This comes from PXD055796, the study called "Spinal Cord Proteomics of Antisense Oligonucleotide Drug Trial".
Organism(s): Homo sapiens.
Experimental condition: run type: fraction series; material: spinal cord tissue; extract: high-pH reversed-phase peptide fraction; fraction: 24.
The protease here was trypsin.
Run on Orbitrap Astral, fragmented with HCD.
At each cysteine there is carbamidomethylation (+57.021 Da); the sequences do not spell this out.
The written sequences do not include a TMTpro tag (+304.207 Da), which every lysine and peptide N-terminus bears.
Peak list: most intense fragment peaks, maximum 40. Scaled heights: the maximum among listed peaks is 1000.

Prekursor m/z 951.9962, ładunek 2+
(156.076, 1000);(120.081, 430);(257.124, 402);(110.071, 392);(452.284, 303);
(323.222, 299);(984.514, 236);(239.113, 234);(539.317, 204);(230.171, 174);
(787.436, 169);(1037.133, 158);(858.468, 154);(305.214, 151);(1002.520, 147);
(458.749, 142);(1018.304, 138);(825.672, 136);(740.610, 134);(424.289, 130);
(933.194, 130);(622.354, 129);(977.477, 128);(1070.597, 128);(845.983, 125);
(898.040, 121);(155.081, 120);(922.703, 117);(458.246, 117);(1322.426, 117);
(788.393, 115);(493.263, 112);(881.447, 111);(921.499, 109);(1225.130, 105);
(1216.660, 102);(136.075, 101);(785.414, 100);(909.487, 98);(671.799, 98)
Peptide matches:
1. FSTFAGSITGPLYTH - 99%
Monoisotopic mass: 1901.9848 Da
Bond coverage: 9 of 14
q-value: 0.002
Order not fixed by the main ion series: T3-F4, G6-S7, G10-Y13
Assigned peaks: {"y1": 156.08, "imm F": 120.08, "y2": 257.12, "imm H": 110.07, "b1": 452.28, "b7-H2O": 984.51, "y2-H2O": 239.11, "b2": 539.32, "b4": 787.44, "b5": 858.47, "cleaved tag": 305.21, "b7": 1002.52, "a1": 424.29, "b3-H2O": 622.35, "internal-GP": 155.08, "y7": 788.39, "b9": 1216.66, "imm Y": 136.08}